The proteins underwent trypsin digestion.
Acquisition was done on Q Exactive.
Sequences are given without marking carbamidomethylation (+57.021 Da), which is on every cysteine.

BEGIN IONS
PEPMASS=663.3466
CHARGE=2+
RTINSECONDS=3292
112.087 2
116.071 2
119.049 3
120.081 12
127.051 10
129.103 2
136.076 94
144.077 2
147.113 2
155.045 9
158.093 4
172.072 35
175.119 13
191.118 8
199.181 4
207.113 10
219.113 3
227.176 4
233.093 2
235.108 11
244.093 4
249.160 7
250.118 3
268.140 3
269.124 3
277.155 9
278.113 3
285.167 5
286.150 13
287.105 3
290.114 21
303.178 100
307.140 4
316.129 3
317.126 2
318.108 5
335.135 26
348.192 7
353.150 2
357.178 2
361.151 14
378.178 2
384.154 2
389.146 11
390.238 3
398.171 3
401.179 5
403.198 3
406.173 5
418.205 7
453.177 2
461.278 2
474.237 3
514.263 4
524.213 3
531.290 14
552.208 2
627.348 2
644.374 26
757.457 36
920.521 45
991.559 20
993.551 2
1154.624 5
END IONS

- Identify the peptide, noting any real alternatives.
  GNYAYLIIDQR
Confidence: confident, 99%
Other contenders: none close

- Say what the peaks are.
  y1+ at 175.119, y2+ at 303.178, y3+ at 418.205, y4+ at 531.290, y5+ at 644.374, y6+ at 757.457, y7+ at 920.521, y8+ at 991.559, y9+ at 1154.624, b2+ at 172.072, b3+ at 335.135, b4+ at 406.173, y1-NH3+ at 158.093, y2-H2O+ at 285.167, y2-NH3+ at 286.150, y3-NH3+ at 401.179, y4-NH3+ at 514.263, y5-NH3+ at 627.348, b2-NH3+ at 155.045, b3-H2O+ at 317.126, b3-NH3+ at 318.108, b4-NH3+ at 389.146, b5-NH3+ at 552.208, a2+ at 144.077, a3+ at 307.140, a4+ at 378.178, internal LI-CO at 199.181, internal YA-CO at 207.113, internal LI at 227.176, internal YA at 235.108, internal DQ at 244.093, internal YL-CO at 249.160, internal NY-CO at 250.118, internal YL at 277.155, internal NY at 278.113, internal AYL at 348.192, internal IDQ at 357.178, internal YLI at 390.238, internal YAY at 398.171, internal AYLI at 461.278, immonium R-NH3 at 112.087, immonium Y at 136.076

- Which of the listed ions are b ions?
  b2, b3 and b4.

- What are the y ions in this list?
  y1, y2, y3, y4, y5, y6, y7, y8 and y9.